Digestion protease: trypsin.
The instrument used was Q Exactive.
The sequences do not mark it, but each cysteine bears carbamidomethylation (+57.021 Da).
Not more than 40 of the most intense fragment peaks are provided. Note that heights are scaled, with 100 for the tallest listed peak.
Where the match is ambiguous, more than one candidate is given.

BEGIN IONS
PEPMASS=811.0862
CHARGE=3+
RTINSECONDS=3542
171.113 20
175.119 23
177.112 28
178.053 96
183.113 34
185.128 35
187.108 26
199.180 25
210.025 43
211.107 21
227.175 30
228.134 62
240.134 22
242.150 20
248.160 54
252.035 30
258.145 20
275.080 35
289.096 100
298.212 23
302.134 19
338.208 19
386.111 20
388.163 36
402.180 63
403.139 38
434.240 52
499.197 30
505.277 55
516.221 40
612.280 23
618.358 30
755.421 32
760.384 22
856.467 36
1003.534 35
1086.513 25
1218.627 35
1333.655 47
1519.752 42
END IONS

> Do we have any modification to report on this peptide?
No modifications to list.

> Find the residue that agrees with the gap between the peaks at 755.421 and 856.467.
A difference of 101.046 is observed; it matches threonine (T), residue mass 101.048.

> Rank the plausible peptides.
INCQLIAVSVDSQFTHLAWTK - confident

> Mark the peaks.
171.113	internal AV
185.128	internal IA
187.108	internal VS
199.180	internal LI-CO
211.107	b2-NH3
227.175	internal LI
228.134	b2
240.134	internal AVS-H2O
242.150	internal QL
248.160	y2
258.145	internal AVS
275.080	internal NC
289.096	internal CQ
298.212	internal LIA
302.134	internal SVD
388.163	b3
402.180	internal CQL
403.139	internal NCQ
434.240	y3
499.197	b4-NH3
505.277	y4
516.221	b4
612.280	b5-NH3
618.358	y5
755.421	y6
760.384	y13^2
856.467	y7
1003.534	y8
1218.627	y10
1333.655	y11
1519.752	y13

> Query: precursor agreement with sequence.
theoretical_mz=811.0861; error=+0.1 ppm.

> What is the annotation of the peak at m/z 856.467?
m/z 856.467 is labelled y7, which refers to the last 7 residues (THLAWTK), charge 1+.

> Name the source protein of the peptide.
Peroxiredoxin-2 (prdx2.L, Q6ING3), residues 72 to 92 (not unique: other genes encoding it, 1).

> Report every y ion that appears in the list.
y2, y3, y4, y5, y6, y7, y8, y10, y11 and y13.